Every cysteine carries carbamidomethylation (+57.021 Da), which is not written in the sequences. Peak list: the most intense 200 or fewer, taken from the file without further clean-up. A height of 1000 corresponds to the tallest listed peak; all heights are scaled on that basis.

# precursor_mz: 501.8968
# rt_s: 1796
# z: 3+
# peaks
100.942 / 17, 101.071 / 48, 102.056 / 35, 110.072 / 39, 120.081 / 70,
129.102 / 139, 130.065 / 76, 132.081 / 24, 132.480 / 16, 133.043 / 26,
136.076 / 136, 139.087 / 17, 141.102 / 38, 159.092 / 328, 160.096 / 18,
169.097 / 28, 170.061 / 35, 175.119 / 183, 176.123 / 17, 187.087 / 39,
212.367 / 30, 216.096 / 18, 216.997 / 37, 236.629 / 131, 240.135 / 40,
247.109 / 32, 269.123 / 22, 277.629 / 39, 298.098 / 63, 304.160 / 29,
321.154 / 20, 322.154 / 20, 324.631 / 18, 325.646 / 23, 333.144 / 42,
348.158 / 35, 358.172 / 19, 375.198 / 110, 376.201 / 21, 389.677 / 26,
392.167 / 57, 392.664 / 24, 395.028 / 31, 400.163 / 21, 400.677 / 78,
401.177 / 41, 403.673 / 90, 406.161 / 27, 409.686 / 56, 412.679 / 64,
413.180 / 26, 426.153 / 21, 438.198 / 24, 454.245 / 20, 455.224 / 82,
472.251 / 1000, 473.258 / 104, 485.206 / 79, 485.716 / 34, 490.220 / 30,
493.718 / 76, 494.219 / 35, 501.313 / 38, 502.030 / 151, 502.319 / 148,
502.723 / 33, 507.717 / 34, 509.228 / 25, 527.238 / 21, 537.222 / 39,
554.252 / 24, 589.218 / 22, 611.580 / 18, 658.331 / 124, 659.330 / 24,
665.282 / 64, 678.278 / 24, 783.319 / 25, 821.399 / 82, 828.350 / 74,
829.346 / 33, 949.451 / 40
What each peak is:
y1: 175.119
y2: 304.160
y3: 375.198
y4: 472.251
y4++: 236.629
y5: 658.331
y6: 821.399
y7: 949.451
b10++: 665.282
y3-NH3: 358.172
y4-H2O: 454.245
y4-NH3: 455.224
y5-NH3++: 321.154
b2-H2O: 240.135
b3-H2O: 400.163
b4-H2O: 537.222
b5-H2O++: 333.144
b6-H2O: 828.350
b7-H2O++: 507.717
a1: 102.056
int(PA-CO): 141.102
int(PA): 169.097
int(CH): 298.098
int(CHQ): 426.153
int(KCHQ): 554.252
int(CHQY): 589.218
immonium Q: 101.071
immonium H: 110.072
immonium C(cam): 133.043
immonium Y: 136.076
immonium W: 159.092
immonium W 13C: 160.096
y1 13C: 176.123
y3 13C: 376.201
y4 13C: 473.258
y5 13C: 659.330
b6-H2O 13C: 829.346
Best match: EKCHQYWPAER
How sure: 0.99
Close rivals: none
Modified residues: only the fixed ones | Formula: C66H94N20O19S | Precursor error: -2.6 ppm | Intensity explained: 62% | Backbone bonds with an ion: 7 of 10 | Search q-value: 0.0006 | Order taken from the database: E1-H4

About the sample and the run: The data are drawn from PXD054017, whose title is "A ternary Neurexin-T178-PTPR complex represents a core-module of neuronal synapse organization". Species in the dataset: Mus musculus and Rattus norvegicus. Experimental condition: genotype: T178B knockdown (shRNA); treatment: affinity purification with anti-PTPRS; method: Q Exactive HF-X, HCD top25. For digestion, trypsin was used.